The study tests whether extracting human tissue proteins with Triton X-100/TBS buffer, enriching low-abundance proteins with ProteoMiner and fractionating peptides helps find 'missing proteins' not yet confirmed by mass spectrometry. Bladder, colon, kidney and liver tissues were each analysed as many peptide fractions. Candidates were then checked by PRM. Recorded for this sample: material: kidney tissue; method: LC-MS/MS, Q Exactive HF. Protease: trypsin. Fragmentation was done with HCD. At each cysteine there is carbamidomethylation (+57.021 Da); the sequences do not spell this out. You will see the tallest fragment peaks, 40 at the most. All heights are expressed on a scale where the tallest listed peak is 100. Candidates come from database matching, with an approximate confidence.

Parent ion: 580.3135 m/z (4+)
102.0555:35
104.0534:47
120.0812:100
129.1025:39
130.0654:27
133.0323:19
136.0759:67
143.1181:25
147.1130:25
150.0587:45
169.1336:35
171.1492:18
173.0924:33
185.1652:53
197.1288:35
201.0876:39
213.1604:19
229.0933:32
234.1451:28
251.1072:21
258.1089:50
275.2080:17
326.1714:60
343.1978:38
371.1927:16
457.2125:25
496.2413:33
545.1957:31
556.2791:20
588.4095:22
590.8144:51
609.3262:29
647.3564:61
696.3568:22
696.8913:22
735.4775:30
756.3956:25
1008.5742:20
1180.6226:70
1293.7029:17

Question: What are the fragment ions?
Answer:
- 147.1130: y1+
- 275.2080: y2+
- 588.4095: y5+
- 735.4775: y6+
- 1008.5742: y9+
- 1180.6226: y11+
- 590.8144: y11++
- 1293.7029: y12+
- 647.3564: y12++
- 696.8913: y13++
- 201.0876: b2+
- 258.1089: b3+
- 371.1927: b4+
- 696.3568: b7+
- 129.1025: y1-H2O+
- 173.0924: a2+
- 343.1978: a4+
- 169.1336: PV-CO internal
- 185.1652: VI-CO internal
- 197.1288: PV internal
- 213.1604: VI internal
- 326.1714: PVE internal
- 457.2125: PVEM internal
- 556.2791: PVEMV internal
- 102.0555: imm(E)
- 104.0534: imm(M)
- 120.0812: imm(F)

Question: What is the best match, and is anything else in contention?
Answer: AEGIPVEMVVIGDDSAFTVLKK, 99%

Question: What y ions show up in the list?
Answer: y1, y2, y5, y6, y9, y11, y12 and y13.

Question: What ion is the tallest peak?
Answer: The ion at m/z 120.0812 is imm(F), corresponding to the immonium ion of phenylalanine.